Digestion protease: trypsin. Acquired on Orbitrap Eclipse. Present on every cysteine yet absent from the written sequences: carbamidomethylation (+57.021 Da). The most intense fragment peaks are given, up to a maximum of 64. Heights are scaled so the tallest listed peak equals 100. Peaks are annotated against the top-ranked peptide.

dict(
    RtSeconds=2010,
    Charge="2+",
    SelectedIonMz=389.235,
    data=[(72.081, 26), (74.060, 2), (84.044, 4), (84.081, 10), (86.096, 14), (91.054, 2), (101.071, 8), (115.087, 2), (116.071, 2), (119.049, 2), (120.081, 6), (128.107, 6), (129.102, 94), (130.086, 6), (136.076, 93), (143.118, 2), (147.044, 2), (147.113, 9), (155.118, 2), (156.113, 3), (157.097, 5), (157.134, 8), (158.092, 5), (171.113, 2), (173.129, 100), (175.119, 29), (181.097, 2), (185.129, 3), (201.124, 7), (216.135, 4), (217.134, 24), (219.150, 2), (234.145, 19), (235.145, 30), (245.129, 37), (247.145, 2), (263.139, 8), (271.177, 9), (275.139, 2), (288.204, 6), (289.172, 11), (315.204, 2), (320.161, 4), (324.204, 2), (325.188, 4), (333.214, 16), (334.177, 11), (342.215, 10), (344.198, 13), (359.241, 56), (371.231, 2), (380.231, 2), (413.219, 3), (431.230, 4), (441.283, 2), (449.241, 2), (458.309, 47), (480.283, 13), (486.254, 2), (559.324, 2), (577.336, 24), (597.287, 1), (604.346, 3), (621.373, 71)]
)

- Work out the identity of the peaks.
  y1 +R: 175.119
y2 +I: 288.204
y3 +A: 359.241
y4 +V: 458.309
y5 +Y: 621.373
b2 +GV: 157.097
b3 +Y: 320.161
y1-NH3: 158.092
y2-NH3: 271.177
y3-NH3: 342.215
y4-NH3: 441.283
y5-NH3: 604.346
a2: 129.102
parent-H2O++: 380.231
VA-CO internal: 143.118
AI-CO internal: 157.134
VA internal: 171.113
AI internal: 185.129
VY-CO internal: 235.145
VY internal: 263.139
YVA internal: 334.177
imm. V: 72.081
imm. L/I: 86.096
imm. Y: 136.076

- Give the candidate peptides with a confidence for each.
  GVYVAIR
Match confidence: almost certain